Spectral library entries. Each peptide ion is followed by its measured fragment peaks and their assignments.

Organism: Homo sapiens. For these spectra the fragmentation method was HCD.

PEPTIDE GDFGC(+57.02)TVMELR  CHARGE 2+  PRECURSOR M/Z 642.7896
    120.081(100.0) [Imm-F]
    124.398(4.7)
    127.049(4.4)
    129.102(8.5)
    136.075(12.9)
    155.082(7.8)
    157.133(30.5)
    160.510(5.4)
    175.118(34.1) [y1]
    179.819(6.3)
    185.130(6.2)
    199.180(8.3)
    200.139(11.1)
    215.139(6.8)
    228.134(8.8)
    271.172(8.7) [y2-NH3]
    288.203(43.8) [y2]
    316.192(7.0)
    319.791(6.9)
    372.223(7.8)
    417.243(10.3) [y3]
    514.698(7.5)
    548.284(41.7) [y4]
    647.354(27.4) [y5]
    748.400(38.1) [y6]
    852.417(8.4)
    872.447(66.3)
    908.431(32.7) [y7]
    965.460(64.8) [y8]
Estimated confidence: very strong, 99%

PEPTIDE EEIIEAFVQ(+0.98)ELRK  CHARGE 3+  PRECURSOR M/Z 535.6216
    102.056(49.9) [a1]
    104.053(13.2)
    110.072(13.0)
    120.081(100.0) [Imm-F]
    129.066(9.8)
    129.103(58.0) [y1-H2O]
    130.086(35.6) [y1-NH3]
    136.076(30.6)
    147.113(31.9) [y1]
    157.134(7.6)
    167.055(8.4)
    167.082(8.1)
    173.092(14.7) [int EA-CO]
    173.129(9.1)
    175.119(12.2)
    183.149(8.9)
    185.165(28.6)
    186.124(10.2)
    187.108(7.9)
    191.118(12.3) [int AF-CO]
    195.076(18.7)
    197.129(8.7)
    199.181(38.2) [int II-CO]
    201.087(15.9) [int EA]
    201.124(27.5) [int VQ(+0.98)-CO]
    203.122(17.9)
    213.087(15.2)
    213.160(12.8)
    215.139(30.5) [int EI-CO]
    219.112(9.8) [int AF]
    219.149(12.3)
    227.176(19.5) [int II]
    229.118(14.7) [int VQ(+0.98)]
    231.098(31.6) [a2]
    241.082(23.5) [b2-H2O]
    243.134(43.8) [int EI]
    259.093(31.3) [b2]
    299.062(27.6)
    303.214(9.8) [y2]
    314.173(24.1) [int IEA]
    326.172(12.4)
    341.218(11.8)
    348.155(9.8) [int EAF]
    354.166(14.8) [b3-H2O]
    356.217(11.5) [int EII]
    387.228(12.5) [y6(2+)]
    415.036(8.4)
    416.298(13.9) [y3]
    460.766(20.6) [y7(2+)]
    461.262(9.2)
    496.285(22.7) [y8(2+)]
    545.344(21.1) [y4]
    546.278(8.4)
    551.800(28.4) [y9-H2O(2+)]
    560.804(41.4) [y9(2+)]
    617.347(32.5) [y10(2+)]
    674.386(75.0) [y5]
    705.362(9.9)
    773.453(52.6) [y6]
    856.549(12.5)
    874.948(14.5)
    920.523(26.7) [y7]
    991.557(34.9) [y8]
    1120.602(24.4) [y9]
Estimated confidence: very strong, 99%

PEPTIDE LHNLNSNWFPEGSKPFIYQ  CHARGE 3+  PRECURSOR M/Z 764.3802
    103.055(4.7)
    110.072(5.2) [Imm-H]
    120.081(100.0) [Imm-F]
    129.102(8.1)
    130.050(18.0) [y1-NH3]
    130.065(31.5)
    132.081(3.6)
    136.076(14.3) [Imm-Y]
    147.076(42.2) [y1]
    159.092(72.8) [Imm-W]
    187.087(3.3)
    187.144(4.6)
    199.108(9.8) [int PE-CO]
    217.134(5.2) [int FP-CO]
    227.103(12.0) [int PE]
    245.128(12.3) [int FP]
    251.150(17.8) [b2]
    284.124(4.9) [int PEG]
    293.113(4.8) [y2-NH3]
    310.140(31.1) [y2]
    358.212(12.2) [int PFI]
    365.193(11.4) [b3]
    371.156(5.0) [int PEGS]
    431.712(3.3)
    467.730(9.6)
    473.213(3.7)
    476.243(6.6)
    478.277(8.1) [b4]
    481.238(4.4) [b8-H2O(2+)]
    481.728(7.5) [b8-NH3(2+)]
    490.241(10.1) [b8(2+)]
    496.266(7.1)
    499.251(19.3) [int PEGSK]
    521.276(6.2) [int PFIY]
    541.265(4.6)
    583.298(24.5) [y10(2+)]
    592.320(9.9) [b5]
    630.362(3.6)
    667.345(22.4) [y5]
    679.352(5.9) [b6]
    729.329(4.3)
    743.372(6.6)
    775.385(10.4) [b7-H2O]
    776.379(6.5)
    793.395(36.7) [b7]
    838.454(3.3)
    850.422(3.0)
    856.457(31.3)
    862.417(3.1)
    939.494(16.1) [y8]
    951.481(11.9) [a8]
    962.450(9.9) [b8-NH3]
    979.475(46.0) [b8]
    997.489(6.9)
    1003.527(3.0)
    1019.520(20.2)
    1068.536(8.1) [y9]
    1098.550(5.3) [a9]
    1109.517(8.7) [b9-NH3]
    1126.543(20.6) [b9]
    1147.584(3.4) [y10-H2O]
    1148.572(4.1) [y10-NH3]
    1165.589(76.9) [y10]
    1312.658(3.0) [y11]
Estimated confidence: very strong, 99%

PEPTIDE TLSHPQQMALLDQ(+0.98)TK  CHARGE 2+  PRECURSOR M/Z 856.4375
    102.056(6.0)
    110.072(94.0) [Imm-H]
    120.081(12.9)
    129.103(67.3) [y1-H2O]
    130.087(27.5) [y1-NH3]
    147.113(51.5) [y1]
    175.119(16.5)
    179.094(10.1)
    187.145(34.5) [a2]
    194.093(5.5)
    197.104(19.9) [int SH-CO]
    215.139(16.1) [b2]
    225.099(25.7) [int SH]
    226.119(10.8) [int PQ]
    230.150(9.1) [y2-H2O]
    246.182(13.4)
    248.161(44.9) [y2]
    276.169(5.5)
    348.167(10.4)
    354.178(12.8) [int PQQ]
    359.193(16.0) [y3-H2O]
    366.178(6.1)
    377.202(17.7) [y3]
    393.228(9.2)
    411.235(30.2) [a4]
    421.221(33.4) [b4-H2O]
    431.194(9.4)
    439.231(46.6) [b4]
    492.228(25.5) [y4]
    556.255(5.4) [int PQQMA]
    605.315(16.4) [y5]
    637.327(18.1) [y11(2+)]
    696.852(10.6) [y12-H2O(2+)]
    697.347(11.0) [y12-NH3(2+)]
    700.382(5.5) [y6-H2O]
    705.857(16.7) [y12(2+)]
    706.359(24.0) [y12(2+) 13C]
    718.399(10.9) [y6]
    749.371(22.6) [y13(2+)]
    789.435(12.3) [y7]
    792.405(9.7) [b7]
    797.944(36.8)
    801.931(37.5)
    802.436(53.9)
    837.404(18.9)
    846.924(12.1)
    847.439(22.6) [parent-H2O(2+)]
    848.899(16.8)
    897.457(6.0)
    920.482(11.4) [y8]
    923.441(10.9) [b8]
    994.472(20.4) [b9]
    1107.562(28.2) [b10]
    1176.597(5.4) [y10]
    1224.579(10.0)
    1240.105(5.7)
    1240.615(13.9)
    1241.590(5.9)
    1273.645(100.0) [y11]
    1289.626(5.3)
    1335.673(14.4) [b12]
    1464.696(10.8)
    1467.672(14.0)
    1566.751(10.3)
Estimated confidence: very strong, 99%